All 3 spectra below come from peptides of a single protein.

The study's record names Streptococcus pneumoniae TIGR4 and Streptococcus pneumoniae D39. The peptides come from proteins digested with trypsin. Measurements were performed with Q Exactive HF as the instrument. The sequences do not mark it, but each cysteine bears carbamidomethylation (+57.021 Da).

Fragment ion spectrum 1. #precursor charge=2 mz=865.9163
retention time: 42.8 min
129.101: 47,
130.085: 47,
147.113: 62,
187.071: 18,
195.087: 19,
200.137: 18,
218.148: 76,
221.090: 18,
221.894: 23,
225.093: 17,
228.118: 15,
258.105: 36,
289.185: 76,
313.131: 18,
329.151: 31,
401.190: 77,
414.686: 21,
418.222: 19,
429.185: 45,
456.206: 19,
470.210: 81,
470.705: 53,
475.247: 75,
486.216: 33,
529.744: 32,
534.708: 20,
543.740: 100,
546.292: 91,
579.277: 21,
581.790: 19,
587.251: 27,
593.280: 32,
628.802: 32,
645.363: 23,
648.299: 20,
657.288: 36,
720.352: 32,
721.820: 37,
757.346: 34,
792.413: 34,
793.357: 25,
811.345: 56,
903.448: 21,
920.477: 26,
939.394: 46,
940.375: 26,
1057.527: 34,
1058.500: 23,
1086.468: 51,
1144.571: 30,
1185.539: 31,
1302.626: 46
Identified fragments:
y1+	147.113
y2+	218.148
y3+	289.185
y4+	418.222
y5+	475.247
y6+	546.292
y7+	645.363
y8+	792.413
y9+	920.477
y10+	1057.527
y11+	1144.571
y13+	1302.626
y14++	720.352
b2+	221.090
b4+	429.185
b5+	486.216
b6+	587.251
b8+	811.345
b9+	939.394
b9++	470.210
b10+	1086.468
b10++	543.740
b11+	1185.539
b11++	593.280
b12++	628.802
b13++	657.288
b14++	721.820
b15++	757.346
y1-H2O+	129.101
y1-NH3+	130.085
y2-H2O+	200.137
y9-NH3+	903.448
b13-H2O++	648.299
a4+	401.190
internal-GE	187.071
internal-HG	195.087
internal-AGE	258.105
First choice: YGAHGTSHQFVAGEAAK 0.99

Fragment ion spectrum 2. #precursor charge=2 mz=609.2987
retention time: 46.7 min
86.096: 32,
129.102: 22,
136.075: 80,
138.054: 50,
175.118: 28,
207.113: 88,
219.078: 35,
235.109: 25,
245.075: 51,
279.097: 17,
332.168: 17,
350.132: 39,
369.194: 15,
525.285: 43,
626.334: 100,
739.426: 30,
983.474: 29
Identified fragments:
y1+	175.118
y3+	369.194
y5+	525.285
y6+	626.334
y7+	739.426
y9+	983.474
b2+	235.109
b3+	350.132
a2+	207.113
internal-DE	245.075
internal-YD	279.097
immonium L/I	86.096
immonium Y	136.075
First choice: AYDEITGVGHR 0.99

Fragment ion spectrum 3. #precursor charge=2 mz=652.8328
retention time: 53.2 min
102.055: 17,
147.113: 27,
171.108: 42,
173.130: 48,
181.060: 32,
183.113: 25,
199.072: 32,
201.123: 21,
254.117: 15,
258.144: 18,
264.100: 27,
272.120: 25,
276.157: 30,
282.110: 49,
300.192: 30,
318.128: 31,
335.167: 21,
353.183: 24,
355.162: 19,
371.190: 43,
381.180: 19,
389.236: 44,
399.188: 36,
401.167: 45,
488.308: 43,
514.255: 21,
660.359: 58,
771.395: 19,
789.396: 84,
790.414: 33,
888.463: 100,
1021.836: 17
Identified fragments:
y1+	147.113
y2+	276.157
y3+	389.236
y4+	488.308
y6+	660.359
y7+	789.396
y8+	888.463
b3+	318.128
y2-H2O+	258.144
y7-H2O+	771.395
b2-H2O+	199.072
b4-H2O+	399.188
a1+	102.055
internal-TV-CO	173.130
internal-TV-H2O	183.113
internal-TV	201.123
internal-TVV	300.192
internal-VEGD	401.167
First choice: ESTVVEGDVLEK 0.99

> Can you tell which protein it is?
Acetate kinase (ackA, Q04IC8, Streptococcus pneumoniae).

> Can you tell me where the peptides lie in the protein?
AYDEITGVGHR (79-89), ESTVVEGDVLEK (99-110), YGAHGTSHQFVAGEAAK (175-191).

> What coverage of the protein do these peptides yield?
Together they cover 40 out of 396 residues (10%).